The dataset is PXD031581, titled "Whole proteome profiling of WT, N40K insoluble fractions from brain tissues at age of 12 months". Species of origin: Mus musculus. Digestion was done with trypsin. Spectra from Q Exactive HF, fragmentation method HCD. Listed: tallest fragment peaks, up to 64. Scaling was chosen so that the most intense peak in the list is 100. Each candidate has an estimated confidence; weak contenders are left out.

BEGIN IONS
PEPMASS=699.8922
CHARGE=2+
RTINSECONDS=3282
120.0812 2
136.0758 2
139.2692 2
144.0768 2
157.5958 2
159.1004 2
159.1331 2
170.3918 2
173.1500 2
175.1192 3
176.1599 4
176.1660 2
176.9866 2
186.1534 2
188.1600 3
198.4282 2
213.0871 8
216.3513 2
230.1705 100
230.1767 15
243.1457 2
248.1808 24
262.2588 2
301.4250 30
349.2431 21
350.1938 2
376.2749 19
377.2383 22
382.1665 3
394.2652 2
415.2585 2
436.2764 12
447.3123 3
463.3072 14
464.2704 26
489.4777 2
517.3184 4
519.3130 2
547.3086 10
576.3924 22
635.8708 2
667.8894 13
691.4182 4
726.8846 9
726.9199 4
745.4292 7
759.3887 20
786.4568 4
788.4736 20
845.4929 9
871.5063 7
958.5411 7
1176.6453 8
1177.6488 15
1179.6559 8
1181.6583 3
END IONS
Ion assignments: 120.0812 imm. F | 230.1705 tag ion | 349.2431 a1 | 376.2749 y1 | 377.2383 b1 | 436.2764 a2 | 463.3072 y2 | 464.2704 b2 | 547.3086 b3-CH4SO | 576.3924 y3 | 667.8894 p-CH4SO(2+) | 691.4182 y4 | 759.3887 b5-CH4SO | 788.4736 y5 | 871.5063 y6-CH4SO | 958.5411 y7-CH4SO
Peptide candidates: {"(+229.16)-FSM(+15.99)PDLSK(+229.16)": "firm"}
Calculated monoisotopic mass: 1397.7630 Da
Intensity explained: 61%
Bonds covered: 7 of 7
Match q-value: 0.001
Protein match: Prickle-like protein 2 (Prickle2, Q80Y24)
Protein's organism: Mus musculus
Precursor neutral mass: 1397.770 Da